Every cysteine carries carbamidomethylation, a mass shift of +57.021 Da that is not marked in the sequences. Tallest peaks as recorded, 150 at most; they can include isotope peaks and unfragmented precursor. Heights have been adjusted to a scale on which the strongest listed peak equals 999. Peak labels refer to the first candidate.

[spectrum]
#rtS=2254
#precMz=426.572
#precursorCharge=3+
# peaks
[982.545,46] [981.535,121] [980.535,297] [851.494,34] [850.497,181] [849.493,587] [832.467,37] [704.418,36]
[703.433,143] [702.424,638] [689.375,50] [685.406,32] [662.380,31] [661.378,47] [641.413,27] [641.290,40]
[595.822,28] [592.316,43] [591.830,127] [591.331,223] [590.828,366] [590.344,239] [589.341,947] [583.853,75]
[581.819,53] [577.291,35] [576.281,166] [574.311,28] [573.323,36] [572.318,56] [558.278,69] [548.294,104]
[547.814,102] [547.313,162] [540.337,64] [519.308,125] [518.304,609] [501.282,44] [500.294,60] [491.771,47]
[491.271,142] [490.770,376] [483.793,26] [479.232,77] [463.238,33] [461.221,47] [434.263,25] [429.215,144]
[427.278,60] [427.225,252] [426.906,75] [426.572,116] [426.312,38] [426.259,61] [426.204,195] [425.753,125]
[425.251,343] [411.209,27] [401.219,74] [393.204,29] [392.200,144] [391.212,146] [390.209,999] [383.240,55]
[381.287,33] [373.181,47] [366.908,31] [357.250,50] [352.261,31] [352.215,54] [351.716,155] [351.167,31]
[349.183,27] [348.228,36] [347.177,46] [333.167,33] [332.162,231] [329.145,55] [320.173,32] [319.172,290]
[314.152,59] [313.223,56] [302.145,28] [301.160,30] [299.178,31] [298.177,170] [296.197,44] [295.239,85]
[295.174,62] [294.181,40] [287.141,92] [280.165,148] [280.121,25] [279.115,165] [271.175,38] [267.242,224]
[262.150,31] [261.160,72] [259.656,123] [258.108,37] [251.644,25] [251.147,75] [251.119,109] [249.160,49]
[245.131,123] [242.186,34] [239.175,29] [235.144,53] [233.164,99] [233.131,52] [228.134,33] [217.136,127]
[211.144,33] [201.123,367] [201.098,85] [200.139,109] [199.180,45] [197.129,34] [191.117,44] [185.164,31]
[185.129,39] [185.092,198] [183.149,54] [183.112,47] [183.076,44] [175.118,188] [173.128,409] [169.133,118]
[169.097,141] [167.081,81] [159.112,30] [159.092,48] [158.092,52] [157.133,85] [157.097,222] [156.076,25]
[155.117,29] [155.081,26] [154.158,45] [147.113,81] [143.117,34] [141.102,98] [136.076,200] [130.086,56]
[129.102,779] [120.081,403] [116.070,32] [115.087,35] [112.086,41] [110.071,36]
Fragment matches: 112.086: immonium R-NH3 | 120.081: immonium F | 157.097: a2 | 157.133: LA-CO internal | 158.092: y1-NH3 | 167.081: b2-H2O | 173.128: SL-CO internal | 175.118: y1 | 183.112: SL-H2O internal | 185.092: b2 | 185.129: LA internal | 200.139: AK internal | 201.123: SL internal | 217.136: LM-CO internal | 233.164: FL-CO internal | 245.131: LM internal | 251.119: MF-CO internal | 259.656: y5 2+ | 261.160: FL internal | 262.150: y2 | 271.175: AKA internal | 279.115: MF internal | 280.121: MF internal 13C | 280.165: b3-H2O | 295.174: y6 2+ | 298.177: b3 | 299.178: b3 13C | 301.160: y3-H2O | 302.145: y3-NH3 | 313.223: LAK internal | 314.152: SLM-H2O internal | 319.172: y3 | 320.173: y3 13C | 332.162: SLM internal | 333.167: SLM internal 13C | 351.716: y7 2+ | 352.215: y7 2+ 13C | 373.181: y4-NH3 | 390.209: y4 | 391.212: y4 13C | 392.200: LMF internal | 393.204: LMF internal 13C | 401.219: a4 | 411.209: b4-H2O | 426.572: parent 3+ | 426.906: parent 3+ 13C | 429.215: b4 | 463.238: MFLA internal | 479.232: SLMF internal | 490.770: y9 2+ | 491.271: y9 2+ 13C | 491.771: y9 2+ 13C2 | 500.294: y5-H2O | 501.282: y5-NH3 | 518.304: y5 | 519.308: y5 13C | 547.313: y10 2+ | 547.814: y10 2+ 13C | 558.278: b5-H2O | 572.318: y6-NH3 | 573.323: y6-NH3 13C | 576.281: b5 | 581.819: y11-H2O 2+ | 589.341: y6 | 590.344: y6 13C | 590.828: y11 2+ | 591.331: y11 2+ 13C | 591.830: y11 2+ 13C2 | 689.375: b6 | 702.424: y7 | 703.433: y7 13C | 832.467: y8-NH3 | 849.493: y8 | 850.497: y8 13C | 851.494: y8 13C2 | 980.535: y9 | 981.535: y9 13C | 982.545: y9 13C2
Assignment: PSLMFLAKAGSR (prob. 99%)
Mods: none; Chemical formula: C57H96N16O15S; Theoretical neutral mass: 1276.6962 Da; Matched intensity: 71%; Backbone bonds with an ion: 11 of 11; Residues whose order the peaks leave open: none

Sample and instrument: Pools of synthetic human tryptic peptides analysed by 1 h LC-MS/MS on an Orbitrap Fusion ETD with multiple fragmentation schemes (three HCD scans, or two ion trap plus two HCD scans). Experimental condition: run type: standard. Peptide fragmentation: HCD. Origin: chemical peptide synthesis.